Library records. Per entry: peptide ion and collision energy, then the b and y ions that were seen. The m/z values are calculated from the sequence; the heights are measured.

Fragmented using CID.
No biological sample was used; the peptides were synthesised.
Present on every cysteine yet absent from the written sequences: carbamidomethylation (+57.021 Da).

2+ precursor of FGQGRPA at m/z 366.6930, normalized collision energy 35
400.230 | 1000 y4; 264.648 | 600 y5^2; 528.289 | 542 y5; 585.310 | 383 y6; 333.156 | 362 b3; 205.097 | 329 b2; 546.278 | 165 b5; 187.108 | 146 y2
322.169 | 73 b6^2; 343.209 | 62 y3; 293.159 | 47 y6^2; 390.177 | 28 b4; 273.643 | 10 b5^2; 200.619 | 1 y4^2

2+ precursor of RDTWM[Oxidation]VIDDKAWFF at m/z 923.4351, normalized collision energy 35
698.366 | 1000 y5; 840.896 | 627 b13^2; 805.366 | 388 b6; 1033.477 | 341 b8; 767.361 | 247 b12^2; 706.298 | 232 b5; 674.322 | 193 b11^2; 644.308 | 185 y10^2
813.393 | 139 y6; 1276.599 | 136 b10; 1148.504 | 132 b9; 1347.636 | 127 b11; 737.347 | 104 y11^2; 313.155 | 83 y2; 373.183 | 73 b3; 499.234 | 64 y3
570.271 | 62 y4; 1140.572 | 57 y9; 1533.715 | 45 b12; 559.262 | 31 b4; 1287.608 | 25 y10; 517.242 | 23 b8^2; 521.256 | 12 y8^2; 272.135 | 11 b2

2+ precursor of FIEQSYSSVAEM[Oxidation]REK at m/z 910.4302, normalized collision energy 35
878.440 | 1000 y7; 780.354 | 102 y13^2; 715.833 | 80 y12^2; 1052.504 | 79 y9; 779.372 | 76 y6; 1215.567 | 57 y10; 1302.599 | 55 y11; 965.472 | 47 y8
579.292 | 47 y4; 836.896 | 34 y14^2; 837.377 | 34 b14^2; 708.334 | 30 y5; 1430.658 | 14 y12; 1559.701 | 14 y13; 651.803 | 13 y11^2; 605.293 | 13 b5
432.257 | 12 y3; 768.356 | 11 b6; 1241.568 | 11 b11; 518.261 | 11 b4; 855.388 | 10 b7; 1673.748 | 10 b14; 390.202 | 8 b3; 1041.489 | 6 b9
772.856 | 5 b13^2; 1544.705 | 5 b13; 1112.526 | 5 b10; 261.160 | 4 b2; 942.420 | 3 b8; 608.287 | 2 y10^2; 1388.604 | 2 b12; 526.756 | 2 y9^2
483.240 | 1 y8^2; 276.155 | 1 y2; 1672.785 | 1 y14

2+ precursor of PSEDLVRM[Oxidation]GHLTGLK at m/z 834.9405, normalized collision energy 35
761.888 | 1000 b14^2; 705.346 | 517 b13^2; 418.266 | 250 y4; 678.377 | 250 y12^2; 620.863 | 242 y11^2; 797.415 | 233 b7; 429.162 | 207 b4; 1251.615 | 199 b11
1138.531 | 193 b10; 676.835 | 184 b12^2; 786.414 | 180 y14^2; 531.350 | 173 y5; 1028.567 | 161 y9; 626.311 | 146 b11^2; 725.430 | 134 y7; 317.218 | 111 y3
668.409 | 110 y6; 542.246 | 96 b5; 641.314 | 91 b6; 1240.719 | 83 y11; 872.466 | 81 y8; 569.769 | 75 b10^2; 1127.635 | 68 y10; 1352.663 | 68 b12
1001.472 | 66 b9; 742.898 | 64 y13^2; 944.451 | 58 b8; 314.135 | 39 b3; 1409.684 | 33 b13; 1522.768 | 33 b14; 564.321 | 29 y10^2; 1355.746 | 27 y12
260.197 | 21 y2; 363.219 | 12 y7^2; 399.211 | 11 b7^2; 501.240 | 8 b9^2; 1571.821 | 2 y14; 1484.789 | 1 y13

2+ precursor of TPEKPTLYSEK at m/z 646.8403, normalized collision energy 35
837.435 | 1000 y7; 639.335 | 586 y5; 596.316 | 385 y10^2; 965.530 | 307 y8; 547.790 | 184 y9^2; 456.245 | 172 b4; 328.150 | 135 b3; 483.269 | 123 y8^2
1146.568 | 104 b10; 363.187 | 90 y3; 930.493 | 89 b8; 1094.573 | 83 y9; 526.251 | 74 y4; 199.108 | 48 b2; 767.430 | 46 b7; 573.787 | 44 b10^2
1017.525 | 40 b9; 740.383 | 37 y6; 553.298 | 33 b5; 276.155 | 30 y2; 509.266 | 25 b9^2; 419.221 | 23 y7^2; 277.153 | 8 b5^2; 654.346 | 7 b6
1191.626 | 4 y10; 384.219 | 3 b7^2; 320.171 | 1 y5^2

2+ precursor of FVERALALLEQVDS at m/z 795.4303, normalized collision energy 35
1013.614 | 1000 b9; 900.530 | 893 b8; 685.396 | 709 b12^2; 690.330 | 452 y6; 635.861 | 358 b11^2; 716.409 | 334 b6; 1142.657 | 311 b10; 577.246 | 274 y5
742.909 | 205 b13^2; 874.452 | 175 y8; 787.446 | 174 b7; 1270.715 | 157 b11; 672.362 | 94 y12^2; 448.204 | 87 y4; 571.832 | 53 b10^2; 603.325 | 43 b5
803.415 | 40 y7; 1369.784 | 38 b12; 320.145 | 28 y3; 532.288 | 28 b4; 507.311 | 25 b9^2; 987.536 | 24 y9; 607.841 | 15 y11^2; 1343.717 | 13 y12
1058.573 | 13 y10; 1214.674 | 12 y11; 450.769 | 8 b8^2; 721.896 | 8 y13^2; 376.187 | 5 b3; 247.144 | 3 b2; 394.227 | 2 b7^2; 221.077 | 1 y2
1484.811 | 1 b13; 1442.785 | 1 y13